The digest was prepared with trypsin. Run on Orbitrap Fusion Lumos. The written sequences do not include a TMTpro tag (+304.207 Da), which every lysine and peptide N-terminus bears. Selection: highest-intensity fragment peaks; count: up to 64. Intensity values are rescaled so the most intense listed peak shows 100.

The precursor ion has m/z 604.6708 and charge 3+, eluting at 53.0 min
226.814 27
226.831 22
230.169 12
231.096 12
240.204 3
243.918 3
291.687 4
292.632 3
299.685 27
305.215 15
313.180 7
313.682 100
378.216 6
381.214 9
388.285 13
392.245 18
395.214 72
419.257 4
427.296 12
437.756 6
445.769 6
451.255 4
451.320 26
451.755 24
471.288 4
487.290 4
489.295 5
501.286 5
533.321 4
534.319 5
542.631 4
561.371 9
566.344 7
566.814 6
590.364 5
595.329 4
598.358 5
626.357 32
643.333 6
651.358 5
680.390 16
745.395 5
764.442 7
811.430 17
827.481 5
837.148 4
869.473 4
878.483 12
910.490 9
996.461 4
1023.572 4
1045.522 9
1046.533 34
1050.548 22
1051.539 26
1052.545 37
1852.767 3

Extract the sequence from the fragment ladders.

Precursor m/z 604.6708 at 3+ works out to 1810.991 Da neutral mass.

y series, read from the C-terminus, starting from water plus a proton (19.018):
y1 451.320: +432.302 = K(+304.21)
y2 566.344: +115.024 = D
y3 680.390: +114.046 = N
y4 811.430: +131.040 = M
y5 910.490: +99.060 = V
y6 1023.572: +113.082 = L/I
Subtract the last y ion from the whole peptide (MH+): 788.43 = unidentified residues

The b ladder begins at 1.007 (a proton) and is read from the N-terminus:
b1 392.245: +391.238 = S with the terminal +304.21
b2 489.295: +97.050 = P
b3 626.357: +137.062 = H

Given the precursor mass, the b ion at 626.357 and the y ion at 1023.572 break bonds that are 163.08 apart: Y

Result: SPHYIVMNDK, 1810.990 Da (calculated). The steps do not tell L from I, so the letters chosen there are not shown by the ladders.

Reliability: almost certain
Assignments:
y1 451.320
y2 566.344
y3 680.390
y4 811.430
y5 910.490
y6 1023.572
b1 392.245
b2 489.295
b3 626.357
b3++ 313.682
b4++ 395.214
b5++ 451.755
b6++ 501.286
b7++ 566.814
b2-H2O 471.288
a3 598.358
tag ion 305.215